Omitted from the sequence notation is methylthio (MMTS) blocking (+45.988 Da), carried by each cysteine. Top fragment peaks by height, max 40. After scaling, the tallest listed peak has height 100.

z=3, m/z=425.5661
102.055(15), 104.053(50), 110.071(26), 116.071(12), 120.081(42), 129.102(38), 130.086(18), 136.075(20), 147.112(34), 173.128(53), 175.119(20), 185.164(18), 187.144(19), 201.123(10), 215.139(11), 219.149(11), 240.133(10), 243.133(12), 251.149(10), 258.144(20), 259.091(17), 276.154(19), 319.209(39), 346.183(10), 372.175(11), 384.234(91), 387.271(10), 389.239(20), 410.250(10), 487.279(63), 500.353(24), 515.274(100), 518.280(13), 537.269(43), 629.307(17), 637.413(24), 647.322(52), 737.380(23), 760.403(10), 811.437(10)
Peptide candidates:
* RINMIEELEK - 0.90
Elemental formula: C54H95N15O18S; Theoretical neutral mass: 1273.6700 Da; Share of listed intensity explained: 58%; Cleavages seen: 7 of 9; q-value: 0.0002; Residues whose order the peaks leave open: R1-N3
Assigned peaks:
m/z 515.274: b4
m/z 384.234: b3
m/z 487.279: a4
m/z 647.322: y5
m/z 104.053: imm. M
m/z 129.102: y1-18
m/z 147.112: y1
m/z 258.144: b4^2
m/z 389.239: y3
m/z 276.154: y2
m/z 130.086: y1-17
m/z 259.091: internal EE
m/z 629.307: y5-18
m/z 102.055: imm. E
m/z 518.280: y4
m/z 243.133: internal IE
m/z 215.139: internal IE-28
m/z 372.175: internal IEE
m/z 760.403: y6

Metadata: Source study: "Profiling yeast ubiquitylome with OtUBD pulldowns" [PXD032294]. In terms of species, the sample is from Saccharomyces cerevisiae. Recorded for this sample: material: whole cell lysate, affinity pulldown eluate; medium: YPD; time: mid-exponential phase. The enzyme used for digestion was trypsin. MS used: Q Exactive.